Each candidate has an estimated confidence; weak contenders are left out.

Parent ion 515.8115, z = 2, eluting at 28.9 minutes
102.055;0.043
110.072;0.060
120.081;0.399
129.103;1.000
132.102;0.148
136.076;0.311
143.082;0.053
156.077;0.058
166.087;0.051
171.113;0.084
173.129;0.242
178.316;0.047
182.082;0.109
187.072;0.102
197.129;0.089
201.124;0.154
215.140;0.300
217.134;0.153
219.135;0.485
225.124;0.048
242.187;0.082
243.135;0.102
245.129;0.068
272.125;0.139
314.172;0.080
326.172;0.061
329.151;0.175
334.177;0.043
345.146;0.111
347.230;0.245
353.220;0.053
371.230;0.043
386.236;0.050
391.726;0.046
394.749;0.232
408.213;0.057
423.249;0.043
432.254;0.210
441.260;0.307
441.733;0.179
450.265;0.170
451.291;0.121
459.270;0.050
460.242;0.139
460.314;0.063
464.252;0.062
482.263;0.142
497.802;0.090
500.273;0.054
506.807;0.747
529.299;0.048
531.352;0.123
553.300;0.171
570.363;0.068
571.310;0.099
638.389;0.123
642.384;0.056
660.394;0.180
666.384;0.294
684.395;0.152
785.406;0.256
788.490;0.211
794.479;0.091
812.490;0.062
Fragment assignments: 132.102 is y1+ +L | 219.135 is y2+ +S | 347.230 is y3+ +K | 460.314 is y4+ +I | 531.352 is y5+ +A | 660.394 is y6+ +E | 788.490 is y7+ +K | 394.749 is y7++ | 451.291 is y8++ +L | 243.135 is b2+ +EL | 371.230 is b3+ +K | 500.273 is b4+ +E | 571.310 is b5+ +A | 684.395 is b6+ +I | 812.490 is b7+ +K | 450.265 is b8++ +S | 201.124 is y2-H2O+ | 642.384 is y6-H2O+ | 386.236 is y7-NH3++ | 225.124 is b2-H2O+ | 353.220 is b3-H2O+ | 482.263 is b4-H2O+ | 553.300 is b5-H2O+ | 666.384 is b6-H2O+ | 794.479 is b7-H2O+ | 441.260 is b8-H2O++ | 102.055 is a1+ | 215.140 is a2+ | 506.807 is parent-H2O++ | 242.187 is internal-LK | 314.172 is internal-EAI
Likeliest peptide: ELKEAIKSL (confidence 0.99)
PTMs: none; Matched intensity: 52%; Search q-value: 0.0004; Protein match: Collagen alpha-1(VI) chain (COL6A1, P12109); Protein positions: 686-694; Organism: Homo sapiens; Specificity: one end was not made by the enzyme; Order not fixed by the main ion series: none

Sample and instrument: Organism of origin: Homo sapiens. Experimental condition: method: Orbitrap Fusion Lumos, chymotrypsin digest, EThcD. The proteins had been digested by chymotrypsin. Tandem mass spectra were obtained by HCD.